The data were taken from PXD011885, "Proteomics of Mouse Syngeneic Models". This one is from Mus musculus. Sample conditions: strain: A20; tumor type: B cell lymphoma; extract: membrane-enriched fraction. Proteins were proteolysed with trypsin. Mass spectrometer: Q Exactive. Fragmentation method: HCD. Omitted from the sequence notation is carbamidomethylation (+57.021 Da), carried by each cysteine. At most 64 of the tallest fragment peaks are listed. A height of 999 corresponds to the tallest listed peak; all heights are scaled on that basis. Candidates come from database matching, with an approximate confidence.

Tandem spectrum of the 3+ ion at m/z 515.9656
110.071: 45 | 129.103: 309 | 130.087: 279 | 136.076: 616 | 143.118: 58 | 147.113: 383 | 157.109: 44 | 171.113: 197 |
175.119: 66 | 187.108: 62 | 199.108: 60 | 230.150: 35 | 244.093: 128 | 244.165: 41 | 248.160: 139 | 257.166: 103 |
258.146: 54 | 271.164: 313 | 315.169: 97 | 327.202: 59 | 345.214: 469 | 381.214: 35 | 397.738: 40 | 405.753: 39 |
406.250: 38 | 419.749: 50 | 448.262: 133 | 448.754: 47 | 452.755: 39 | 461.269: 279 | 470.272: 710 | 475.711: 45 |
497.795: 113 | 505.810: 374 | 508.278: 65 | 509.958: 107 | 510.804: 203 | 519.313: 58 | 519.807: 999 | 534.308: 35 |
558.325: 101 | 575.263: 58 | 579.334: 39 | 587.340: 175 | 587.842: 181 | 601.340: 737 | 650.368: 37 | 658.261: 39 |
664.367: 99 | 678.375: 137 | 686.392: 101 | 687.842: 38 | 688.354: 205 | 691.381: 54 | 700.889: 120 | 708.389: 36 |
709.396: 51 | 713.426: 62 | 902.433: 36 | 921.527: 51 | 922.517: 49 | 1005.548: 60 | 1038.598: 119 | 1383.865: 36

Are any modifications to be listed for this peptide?
No, nothing to report.

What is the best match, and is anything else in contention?
RRVEPTVTVYPTK
Est. probability: 99%

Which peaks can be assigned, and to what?
147.113	y1
248.160	y2
345.214	y3
508.278	y4
708.389	y6
157.109	b2++
271.164	b4++
419.749	b7++
470.272	b8++
1038.598	b9
519.807	b9++
601.340	b10++
129.103	y1-H2O
130.087	y1-NH3
230.150	y2-H2O
327.202	y3-H2O
686.392	y12-H2O++
921.527	b8-H2O
922.517	b8-NH3
461.269	b8-H2O++
510.804	b9-H2O++
691.381	b12-H2O++
509.958	p-H2O+++
171.113	int PT-CO
199.108	int PT
136.076	imm. Y